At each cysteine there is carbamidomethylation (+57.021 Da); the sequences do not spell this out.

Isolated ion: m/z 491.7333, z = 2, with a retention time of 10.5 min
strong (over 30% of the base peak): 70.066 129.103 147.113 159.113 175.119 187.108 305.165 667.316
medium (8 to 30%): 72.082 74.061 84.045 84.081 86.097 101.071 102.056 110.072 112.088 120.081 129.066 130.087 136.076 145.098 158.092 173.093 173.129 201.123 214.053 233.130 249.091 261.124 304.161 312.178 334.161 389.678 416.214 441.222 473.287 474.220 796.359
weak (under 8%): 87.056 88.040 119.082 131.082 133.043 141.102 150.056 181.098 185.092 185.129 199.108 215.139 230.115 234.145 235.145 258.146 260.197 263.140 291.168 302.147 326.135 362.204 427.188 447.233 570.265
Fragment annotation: y(1) at 175.119; y(2) at 312.178; y(3) at 441.222; y(4) at 570.265; y(5) at 667.316; y(5)^2 at 334.161; y(6) at 796.359; b(2) at 187.108; y(1)-17 at 158.092; y(6)-18^2 at 389.678; a(2) at 159.113; imm. P at 70.066; imm. V at 72.082; imm. E-18 at 84.045; imm. E at 102.056; imm. H at 110.072; imm. R-17 at 112.088
Candidate peptides: {"SVEPEEHR": 0.99}
Molecular formula: C40H63N13O16 | Calculated monoisotopic mass: 981.4516 Da | Precursor error: +0.5 ppm | Protein: AO13 ankyrin (unc-44, Q17343) | Residues: 1797-1804 | Species: Caenorhabditis elegans | Measured neutral mass: 981.452 Da | Residues whose order the peaks leave open: S1-V2

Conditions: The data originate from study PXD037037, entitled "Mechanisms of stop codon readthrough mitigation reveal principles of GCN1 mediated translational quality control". Species in the dataset: Caenorhabditis elegans and Homo sapiens. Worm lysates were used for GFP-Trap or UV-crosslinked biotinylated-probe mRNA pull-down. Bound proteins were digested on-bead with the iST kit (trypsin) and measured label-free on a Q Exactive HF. For digestion, trypsin was used. MS2 spectra: HCD, acquired on Q Exactive HF.